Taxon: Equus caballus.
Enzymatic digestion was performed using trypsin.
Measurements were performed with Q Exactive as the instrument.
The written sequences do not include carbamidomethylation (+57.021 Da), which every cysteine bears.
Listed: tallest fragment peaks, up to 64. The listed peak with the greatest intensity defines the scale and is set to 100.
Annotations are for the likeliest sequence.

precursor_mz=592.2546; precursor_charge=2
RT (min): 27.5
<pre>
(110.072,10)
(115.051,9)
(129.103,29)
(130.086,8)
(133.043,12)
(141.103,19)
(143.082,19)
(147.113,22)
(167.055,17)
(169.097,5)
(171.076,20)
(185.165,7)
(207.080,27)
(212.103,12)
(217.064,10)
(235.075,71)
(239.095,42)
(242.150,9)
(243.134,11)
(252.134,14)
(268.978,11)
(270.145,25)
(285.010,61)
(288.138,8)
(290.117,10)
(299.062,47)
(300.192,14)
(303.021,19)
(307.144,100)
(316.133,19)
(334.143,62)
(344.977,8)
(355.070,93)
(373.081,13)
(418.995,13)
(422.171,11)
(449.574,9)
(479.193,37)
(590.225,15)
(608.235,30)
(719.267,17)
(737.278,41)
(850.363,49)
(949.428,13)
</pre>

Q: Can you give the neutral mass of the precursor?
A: 1182.495 Da = 2 × (m/z − 1.00728).

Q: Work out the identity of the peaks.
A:
| m/z | ion |
|---|---|
| 147.11 | y1 +K |
| 307.14 | y2 +C |
| 422.17 | y3 +D |
| 479.19 | y4 +G |
| 608.24 | y5 +E |
| 737.28 | y6 +E |
| 850.36 | y7 +I |
| 949.43 | y8 +V |
| 235.08 | b2 +M[Oxidation]S |
| 334.14 | b3 +V |
| 129.10 | y1-H2O |
| 130.09 | y1-NH3 |
| 290.12 | y2-NH3 |
| 590.23 | y5-H2O |
| 719.27 | y6-H2O |
| 171.08 | b2-CH4SO |
| 217.06 | b2-H2O |
| 270.15 | b3-CH4SO |
| 316.13 | b3-H2O |
| 207.08 | a2 |
| 243.13 | int. IE |
| 300.19 | int. SVI |
| 133.04 | immonium C(cam) |

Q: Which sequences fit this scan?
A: M[Oxidation]SVIEEGDCK - confident

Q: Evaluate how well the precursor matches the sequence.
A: The error is +4.2 ppm relative to the theoretical m/z of 592.2521.